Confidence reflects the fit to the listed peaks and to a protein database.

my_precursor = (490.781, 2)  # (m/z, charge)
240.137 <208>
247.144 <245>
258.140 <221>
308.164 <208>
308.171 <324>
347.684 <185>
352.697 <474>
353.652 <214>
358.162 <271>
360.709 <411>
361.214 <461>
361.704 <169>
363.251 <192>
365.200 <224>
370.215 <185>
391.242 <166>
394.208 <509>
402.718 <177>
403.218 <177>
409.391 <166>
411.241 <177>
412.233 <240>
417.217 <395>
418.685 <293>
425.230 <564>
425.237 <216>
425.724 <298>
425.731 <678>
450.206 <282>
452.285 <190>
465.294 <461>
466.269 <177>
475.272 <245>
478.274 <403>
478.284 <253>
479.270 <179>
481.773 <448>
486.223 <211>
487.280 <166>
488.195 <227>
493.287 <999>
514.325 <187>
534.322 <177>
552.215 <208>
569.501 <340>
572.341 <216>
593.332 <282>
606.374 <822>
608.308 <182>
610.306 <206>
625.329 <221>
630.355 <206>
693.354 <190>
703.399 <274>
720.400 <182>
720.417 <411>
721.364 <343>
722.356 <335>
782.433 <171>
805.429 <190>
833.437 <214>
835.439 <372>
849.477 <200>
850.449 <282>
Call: KGLGHLNEL
Confidence: high
Other candidates: -
Modifications: none
Molecular formula: C43H73N13O13
Share of listed intensity explained: 34%
Cleavages seen: 5 of 8
Organism: Mus musculus
Precursor neutral mass: 979.547 Da
Stretches of unproven order: K1-G4
Peak labels: 247.144 b5(2+), 308.171 internal LGH, 358.162 y3-NH3, 360.709 b7(2+), 425.230 b8(2+), 465.294 a5, 475.272 b5-H2O, 481.773 prec-H2O(2+), 493.287 b5, 606.374 b6, 608.308 y5-NH3, 625.329 y5, 703.399 b7-NH3, 720.417 b7, 835.439 y8-NH3

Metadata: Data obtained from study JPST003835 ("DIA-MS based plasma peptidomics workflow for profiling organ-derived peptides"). Taxonomy: Mus musculus. The sample: material: plasma; extract: endogenous peptide extract. Protease treatment was omitted before the peptides were measured. The data come from timsTOF HT.